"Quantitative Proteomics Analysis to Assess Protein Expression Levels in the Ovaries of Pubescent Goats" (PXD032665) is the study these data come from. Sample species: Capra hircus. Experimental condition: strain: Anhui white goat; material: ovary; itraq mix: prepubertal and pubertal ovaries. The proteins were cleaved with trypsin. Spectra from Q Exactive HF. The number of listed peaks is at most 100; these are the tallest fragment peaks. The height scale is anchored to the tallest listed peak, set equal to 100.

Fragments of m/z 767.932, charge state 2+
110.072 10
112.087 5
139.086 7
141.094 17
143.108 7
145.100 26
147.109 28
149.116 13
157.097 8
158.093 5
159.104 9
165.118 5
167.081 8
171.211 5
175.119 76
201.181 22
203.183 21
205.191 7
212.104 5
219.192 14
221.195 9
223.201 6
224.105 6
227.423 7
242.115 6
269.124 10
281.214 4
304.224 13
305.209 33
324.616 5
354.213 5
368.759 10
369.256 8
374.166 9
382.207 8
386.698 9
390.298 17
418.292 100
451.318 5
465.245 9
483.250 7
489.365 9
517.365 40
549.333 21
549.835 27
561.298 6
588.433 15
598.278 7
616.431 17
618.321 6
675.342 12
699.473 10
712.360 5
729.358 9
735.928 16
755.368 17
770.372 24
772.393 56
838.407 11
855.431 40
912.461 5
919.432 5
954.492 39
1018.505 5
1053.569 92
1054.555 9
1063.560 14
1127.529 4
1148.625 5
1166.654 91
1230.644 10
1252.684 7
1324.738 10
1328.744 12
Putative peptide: [iTRAQ8plex]-IVVM[Oxidation]PGGGITDR
Probability: 99%
Close rivals: n/a
Formula: C59[13C]7H115N18[15N]O20S | Theoretical neutral mass: 1533.8492 Da | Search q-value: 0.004 | Residues whose order the peaks leave open: G8-D11
Fragment ions:
ion	m/z
y1 +R	175.119
y5	561.298
y6 +G	618.321
y7 +G	675.342
y8 +P	772.393
y8++	386.698
y9 +M[Oxidation]	919.432
y10 +V	1018.505
b1 +[iTRAQ8plex]-I	418.292
b2 +V	517.365
b3 +V	616.431
y1-NH3	158.093
y3-NH3	374.166
y8-NH3	755.368
y9-CH4SO	855.431
y11-CH4SO	1053.569
b4-CH4SO	699.473
a1	390.298
a2	489.365
a3	588.433
p-CH4SO++	735.928
internal PGG	212.104
internal PGGG	269.124
internal PGGGI	382.207
imm R-NH3	112.087